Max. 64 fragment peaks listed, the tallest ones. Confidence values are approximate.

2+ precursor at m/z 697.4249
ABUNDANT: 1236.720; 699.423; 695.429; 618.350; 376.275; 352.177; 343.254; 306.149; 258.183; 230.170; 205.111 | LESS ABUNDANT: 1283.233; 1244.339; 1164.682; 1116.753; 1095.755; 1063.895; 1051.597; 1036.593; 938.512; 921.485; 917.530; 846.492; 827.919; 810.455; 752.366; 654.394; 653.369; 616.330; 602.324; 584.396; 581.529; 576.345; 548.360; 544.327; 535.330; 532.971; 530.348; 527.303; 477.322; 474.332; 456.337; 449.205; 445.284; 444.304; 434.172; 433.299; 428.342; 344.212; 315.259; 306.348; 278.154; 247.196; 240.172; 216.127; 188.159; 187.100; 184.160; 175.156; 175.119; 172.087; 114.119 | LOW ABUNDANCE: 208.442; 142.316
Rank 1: [TMT6plex]-LIQDFATK[TMT6plex] [0.99]
PTMs: a TMT 6/10/11-plex tag on the N-terminus and a TMT 6/10/11-plex tag on K8 | Elemental formula: C59[13C]8H110N12[15N]2O17 | Precursor error: -2.2 ppm | Bonds covered: 7 of 7 | Protein match: Isoleucine--tRNA ligase, mitochondrial (Iars2, Q8BIJ6) | Species: Mus musculus | Precursor neutral mass: 1392.835 Da | Cleavage: one end was not made by the enzyme
Assignments: y1 = 376.275, y2 = 477.322, y3 = 548.360, y4 = 695.429, y5 = 810.455, y6 = 938.512, y7 = 1051.597, b1 = 343.254, b2 = 456.337, b3 = 584.396, b4 = 699.423, b5 = 846.492, b6 = 917.530, y3-18 = 530.348, y6-17 = 921.485, a1 = 315.259, a2 = 428.342, cleaved tag = 230.170

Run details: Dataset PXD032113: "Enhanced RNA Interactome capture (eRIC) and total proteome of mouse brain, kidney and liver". The sample was sourced from Mus musculus. Sample conditions: strain: C57BL/6J; genotype: wild type. Digestion was done with trypsin. The experiment used Orbitrap Fusion Lumos as its mass spectrometer.